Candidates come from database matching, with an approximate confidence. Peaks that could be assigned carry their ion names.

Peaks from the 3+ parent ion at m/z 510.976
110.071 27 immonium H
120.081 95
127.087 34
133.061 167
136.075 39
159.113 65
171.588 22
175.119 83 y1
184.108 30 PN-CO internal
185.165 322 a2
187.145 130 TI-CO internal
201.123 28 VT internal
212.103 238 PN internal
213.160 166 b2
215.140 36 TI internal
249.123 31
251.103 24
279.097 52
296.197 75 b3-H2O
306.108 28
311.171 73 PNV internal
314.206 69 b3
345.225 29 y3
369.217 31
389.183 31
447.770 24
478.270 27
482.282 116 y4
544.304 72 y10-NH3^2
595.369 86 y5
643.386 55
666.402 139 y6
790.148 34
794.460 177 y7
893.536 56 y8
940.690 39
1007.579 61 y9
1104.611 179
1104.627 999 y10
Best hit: IVTIPNVQAIHGLR
Probability: 0.99
Not ruled out: none close
Mods: none
Monoisotopic mass: 1529.9042 Da
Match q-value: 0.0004
Organism: Pseudomonas aeruginosa
Residues whose order the peaks leave open: I1-V2, G12-L13

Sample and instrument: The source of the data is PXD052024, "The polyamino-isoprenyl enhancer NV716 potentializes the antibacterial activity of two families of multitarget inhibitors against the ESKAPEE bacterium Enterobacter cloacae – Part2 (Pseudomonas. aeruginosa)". Material from Pseudomonas aeruginosa BWHPSA046 was analysed. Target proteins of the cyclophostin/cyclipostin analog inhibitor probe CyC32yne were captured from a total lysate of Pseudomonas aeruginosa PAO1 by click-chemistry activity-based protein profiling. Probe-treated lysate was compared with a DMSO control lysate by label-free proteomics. Sample conditions: strain: PAO1; material: total cell lysate; extract: streptavidin enrichment of desthiobiotin-clicked proteins. Cleaved with trypsin. The mass spectrometer used for acquisition was Q Exactive Plus. The software merged each recognised isotope cluster into one peak at charge 1.